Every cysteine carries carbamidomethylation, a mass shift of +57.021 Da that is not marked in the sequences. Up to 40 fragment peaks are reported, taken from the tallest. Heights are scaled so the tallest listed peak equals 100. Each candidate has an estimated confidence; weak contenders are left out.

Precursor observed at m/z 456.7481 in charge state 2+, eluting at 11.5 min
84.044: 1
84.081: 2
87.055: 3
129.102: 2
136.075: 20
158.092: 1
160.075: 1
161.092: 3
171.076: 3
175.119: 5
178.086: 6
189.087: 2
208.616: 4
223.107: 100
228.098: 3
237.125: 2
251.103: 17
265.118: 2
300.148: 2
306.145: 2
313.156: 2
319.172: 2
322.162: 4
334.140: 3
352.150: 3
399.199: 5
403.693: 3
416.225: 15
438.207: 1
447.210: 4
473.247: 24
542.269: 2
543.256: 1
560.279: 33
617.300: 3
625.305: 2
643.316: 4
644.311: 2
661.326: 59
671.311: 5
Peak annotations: y1 (175.119), y3 (319.172), y4 (416.225), y5 (473.247), y5(2+) (237.125), y1-NH3 (158.092), y4-NH3 (399.199)
Candidates, best first: {"AASLPGPGSR": "90%"}
Chemical formula: C38H65N13O13 | Calculated monoisotopic mass: 911.4825 Da | Precursor mass error: -0.9 ppm | Bonds covered: 4 of 9 | Neutral mass: 911.482 Da

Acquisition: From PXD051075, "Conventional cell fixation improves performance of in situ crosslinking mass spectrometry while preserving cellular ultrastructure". The study's record names Escherichia coli and Homo sapiens. The sample: strain: A549; material: cells; treatment: 4% formaldehyde fixation; dose: 1 mM labeling reagent; time: 30 min labeling; medium: Ham's F-12K with 10% FBS. Proteins were digested with trypsin. Fragment spectra were generated by HCD and measured on Orbitrap Eclipse.